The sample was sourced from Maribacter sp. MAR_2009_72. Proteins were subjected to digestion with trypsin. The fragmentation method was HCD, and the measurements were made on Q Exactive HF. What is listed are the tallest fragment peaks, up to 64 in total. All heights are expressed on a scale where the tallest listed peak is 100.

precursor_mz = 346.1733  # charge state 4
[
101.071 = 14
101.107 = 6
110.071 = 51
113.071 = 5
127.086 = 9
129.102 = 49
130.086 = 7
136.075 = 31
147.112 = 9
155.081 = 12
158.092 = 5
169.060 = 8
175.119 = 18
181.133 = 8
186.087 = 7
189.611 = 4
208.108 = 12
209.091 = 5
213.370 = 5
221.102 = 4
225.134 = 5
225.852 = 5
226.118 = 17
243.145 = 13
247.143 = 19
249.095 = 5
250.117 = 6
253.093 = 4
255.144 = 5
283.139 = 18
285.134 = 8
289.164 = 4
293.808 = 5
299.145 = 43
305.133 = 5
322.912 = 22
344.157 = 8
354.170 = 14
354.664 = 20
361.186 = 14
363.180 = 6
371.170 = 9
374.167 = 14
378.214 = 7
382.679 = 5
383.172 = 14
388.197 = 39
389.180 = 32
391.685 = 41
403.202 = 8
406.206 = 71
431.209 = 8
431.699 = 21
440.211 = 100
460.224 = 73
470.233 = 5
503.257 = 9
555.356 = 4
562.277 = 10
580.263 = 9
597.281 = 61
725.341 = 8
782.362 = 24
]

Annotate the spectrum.
Imm-Q 101.071
a(1) 101.107
Imm-H 110.071
b(2)-H2O++ 113.071
int(PG-CO) 127.086
Imm-Y 136.075
int(PG) 155.081
y(1)-NH3 158.092
y(1) 175.119
int(GQ) 186.087
b(2)-H2O 225.134
b(2)-NH3 226.118
b(2) 243.145
int(PGQ) 283.139
y(2) 289.164
y(8)+++ 293.808
y(5)++ 299.145
y(6)-NH3++ 354.664
a(3) 378.214
y(7)-NH3++ 383.172
b(3)-H2O 388.197
b(3)-NH3 389.180
y(7)++ 391.685
y(3) 403.202
b(3) 406.206
y(8)-NH3++ 431.699
y(8)++ 440.211
y(4) 460.224
b(4) 503.257
y(5)-NH3 580.263
y(5) 597.281
y(6) 725.341
y(7) 782.362

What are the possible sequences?
1) KNYPPGQHGNNR (firm, 99%)

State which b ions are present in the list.
b2, b3 and b4.

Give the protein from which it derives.
Small ribosomal subunit protein uS4 (rpsD, A0A1H4NC46, Maribacter dokdonensis), residues 29 to 40 (shared; other genes: 1).

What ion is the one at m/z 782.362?
At m/z 782.362: y(7), corresponding to the last 7 residues (GQHGNNR), charge 1+.